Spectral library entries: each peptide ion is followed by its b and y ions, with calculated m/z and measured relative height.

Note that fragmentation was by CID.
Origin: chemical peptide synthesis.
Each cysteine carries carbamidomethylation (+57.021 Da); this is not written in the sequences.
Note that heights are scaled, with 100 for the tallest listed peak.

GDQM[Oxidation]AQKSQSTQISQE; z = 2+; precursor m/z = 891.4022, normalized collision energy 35
276.119 11 y2
363.151 32 y3
476.235 21 y4
519.187 5 b5
604.294 21 y5
647.245 26 b6
705.341 21 y6
710.330 32 b13(2+)
753.846 16 b14(2+)
775.340 16 b7
792.373 32 y7
805.378 21 y14(2+)
817.876 68 b15(2+)
862.372 16 b8
920.432 11 y8
990.431 63 b9
1007.464 32 y9
1077.463 26 b10
1135.559 26 y10
1178.511 42 b11
1263.618 5 y11
1306.569 42 b12
1334.655 5 y12
1419.653 100 b13
1506.685 21 b14

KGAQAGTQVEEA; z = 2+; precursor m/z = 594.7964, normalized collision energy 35
219.098 4 y2
348.140 6 y3
385.219 3 b4
421.230 2 b9(2+)
447.209 4 y4
456.257 4 b5
485.751 19 b10(2+)
513.278 2 b6
550.273 100 b11(2+)
575.267 3 y5
614.326 5 b7
676.315 1 y6
733.336 3 y7
742.384 11 b8
804.373 4 y8
841.453 27 b9
970.495 32 b10

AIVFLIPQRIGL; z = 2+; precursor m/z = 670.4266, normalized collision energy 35
284.197 2 b3
302.207 1 y3
431.265 4 b4
458.309 3 y4
519.827 13 b9(2+)
528.832 3 y9(2+)
544.349 25 b5
576.369 10 b10(2+)
578.366 4 y10(2+)
586.367 2 y5
604.879 9 b11(2+)
657.433 47 b6
683.420 100 y6
754.486 1 b7
796.504 17 y7
882.545 2 b8
909.588 5 y8
1038.646 4 b9
1056.656 4 y9
1151.730 3 b10